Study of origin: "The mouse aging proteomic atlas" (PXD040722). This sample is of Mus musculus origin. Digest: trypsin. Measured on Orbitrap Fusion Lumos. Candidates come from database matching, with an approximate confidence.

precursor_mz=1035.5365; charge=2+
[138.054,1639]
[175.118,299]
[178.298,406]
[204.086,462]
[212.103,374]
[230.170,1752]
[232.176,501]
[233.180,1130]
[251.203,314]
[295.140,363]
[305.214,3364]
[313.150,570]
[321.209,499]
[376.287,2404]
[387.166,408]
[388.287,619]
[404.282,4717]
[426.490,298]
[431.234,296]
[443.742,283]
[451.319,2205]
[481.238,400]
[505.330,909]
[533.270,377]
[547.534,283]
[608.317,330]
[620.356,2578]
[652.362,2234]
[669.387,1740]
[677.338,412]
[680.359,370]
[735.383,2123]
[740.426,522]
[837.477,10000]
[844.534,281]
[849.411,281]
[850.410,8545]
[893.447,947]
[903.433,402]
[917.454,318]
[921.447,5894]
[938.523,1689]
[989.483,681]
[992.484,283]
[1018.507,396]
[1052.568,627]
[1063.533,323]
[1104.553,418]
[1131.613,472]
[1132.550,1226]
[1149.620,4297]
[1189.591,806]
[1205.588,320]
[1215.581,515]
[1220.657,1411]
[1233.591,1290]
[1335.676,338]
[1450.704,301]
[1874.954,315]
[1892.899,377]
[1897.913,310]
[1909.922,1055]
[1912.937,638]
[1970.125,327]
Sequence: [+304.2071]-VTDDDAPNTPAW[+31.9898]K[+304.2071]
Certainty: high, 90%
Modified residues: a TMTpro tag on the N-terminus, dioxidation on W12 and a TMTpro tag on K13 | Intensity explained: 80% | Backbone bonds with an ion: 12 of 12 | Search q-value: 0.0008 | Species: Mus musculus | Precursor neutral mass: 2069.058 Da | Order not shown by the fragments: none
Marked peaks:
[138.054,1639] "n/a"
[175.118,299] "n/a"
[178.298,406] "n/a"
[204.086,462] "n/a"
[212.103,374] "internal PN"
[230.170,1752] "n/a"
[232.176,501] "n/a"
[233.180,1130] "n/a"
[251.203,314] "n/a"
[295.140,363] "internal PNT-H2O"
[305.214,3364] "whole tag"
[313.150,570] "internal PNT"
[321.209,499] "n/a"
[376.287,2404] "a1"
[387.166,408] "internal PAW[+31.9898]"
[388.287,619] "n/a"
[404.282,4717] "b1"
[426.490,298] "n/a"
[431.234,296] "n/a"
[443.742,283] "n/a"
[451.319,2205] "y1"
[481.238,400] "internal PNTPA"
[505.330,909] "b2"
[533.270,377] "n/a"
[547.534,283] "n/a"
[608.317,330] "n/a"
[620.356,2578] "b3"
[652.362,2234] "y2-NH3"
[669.387,1740] "y2"
[677.338,412] "n/a"
[680.359,370] "n/a"
[735.383,2123] "b4"
[740.426,522] "y3"
[837.477,10000] "y4"
[844.534,281] "n/a"
[849.411,281] "n/a"
[850.410,8545] "b5"
[893.447,947] "a6"
[903.433,402] "b6-H2O"
[917.454,318] "n/a"
[921.447,5894] "b6"
[938.523,1689] "y5"
[989.483,681] "n/a"
[992.484,283] "n/a"
[1018.507,396] "b7"
[1052.568,627] "y6"
[1063.533,323] "n/a"
[1104.553,418] "a8"
[1131.613,472] "y7-H2O"
[1132.550,1226] "b8"
[1149.620,4297] "y7"
[1189.591,806] "n/a"
[1205.588,320] "a9"
[1215.581,515] "b9-H2O"
[1220.657,1411] "y8"
[1233.591,1290] "b9"
[1335.676,338] "y9"
[1450.704,301] "y10"
[1874.954,315] "n/a"
[1892.899,377] "n/a"
[1897.913,310] "n/a"
[1909.922,1055] "n/a"
[1912.937,638] "n/a"
[1970.125,327] "n/a"